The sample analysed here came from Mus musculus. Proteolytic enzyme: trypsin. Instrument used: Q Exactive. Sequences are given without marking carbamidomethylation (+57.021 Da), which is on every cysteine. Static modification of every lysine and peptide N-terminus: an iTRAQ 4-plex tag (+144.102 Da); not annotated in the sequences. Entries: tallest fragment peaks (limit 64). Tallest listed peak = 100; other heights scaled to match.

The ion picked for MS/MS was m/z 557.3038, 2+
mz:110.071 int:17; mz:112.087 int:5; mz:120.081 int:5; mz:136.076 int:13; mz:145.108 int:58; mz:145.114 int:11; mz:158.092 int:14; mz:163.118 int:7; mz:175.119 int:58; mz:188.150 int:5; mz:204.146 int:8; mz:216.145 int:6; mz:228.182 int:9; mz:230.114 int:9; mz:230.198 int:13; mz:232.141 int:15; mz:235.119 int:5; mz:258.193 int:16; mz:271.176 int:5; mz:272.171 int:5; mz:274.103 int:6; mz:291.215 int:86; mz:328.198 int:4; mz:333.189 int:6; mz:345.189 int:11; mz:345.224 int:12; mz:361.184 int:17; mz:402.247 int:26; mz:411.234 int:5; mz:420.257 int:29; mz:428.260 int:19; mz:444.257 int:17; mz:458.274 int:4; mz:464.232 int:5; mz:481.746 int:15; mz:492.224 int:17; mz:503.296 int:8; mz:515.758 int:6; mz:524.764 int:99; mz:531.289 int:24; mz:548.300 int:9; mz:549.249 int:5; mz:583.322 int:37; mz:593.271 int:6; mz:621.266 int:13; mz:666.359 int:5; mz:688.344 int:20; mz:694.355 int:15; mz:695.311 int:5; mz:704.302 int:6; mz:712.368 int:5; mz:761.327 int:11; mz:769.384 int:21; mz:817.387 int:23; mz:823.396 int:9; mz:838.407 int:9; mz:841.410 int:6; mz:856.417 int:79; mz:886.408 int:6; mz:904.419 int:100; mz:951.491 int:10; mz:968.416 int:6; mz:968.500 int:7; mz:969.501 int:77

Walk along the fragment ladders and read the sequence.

Given a precursor m/z of 557.3038 and a charge of 2+, the neutral mass equals 1112.593 Da.

The y ladder begins at 19.018 (water plus a proton) and is read from the C-terminus:
y1 291.215: +272.197 = K(+144.10)
y2 420.257: +129.042 = E
y3 583.322: +163.065 = Y
y4 712.368: +129.046 = E
y5 769.384: +57.016 = G
y6 856.417: +87.033 = S
From the end of the y ladder to the whole peptide (MH+): 257.18 = L/I with the terminal +144.10

b ladder (N-terminus first), start = proton (1.007):
b1 258.193: +257.186 = L/I with the terminal +144.10
b2 345.224: +87.031 = S
b3 402.247: +57.023 = G
b4 531.289: +129.042 = E
b5 694.355: +163.066 = Y
b6 823.396: +129.041 = E
Gap between the last b ion and the whole peptide (MH+, less water): 272.19 = K(+144.10)

So the match is LSGEYEK, and its mass works out to 1112.596 Da. Note that the steps do not separate L from I.

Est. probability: 95%
Peak assignments:
Imm-Y	136.076
cleaved tag	145.108
a1	230.198
b1	258.193
SGE internal	274.103
y1	291.215
b2	345.224
b3	402.247
y2	420.257
a4	503.296
b4	531.289
parent-H2O 2+	548.300
y3	583.322
a5	666.359
b5	694.355
y4	712.368
y5	769.384
b6	823.396
y6-H2O	838.407
y6	856.417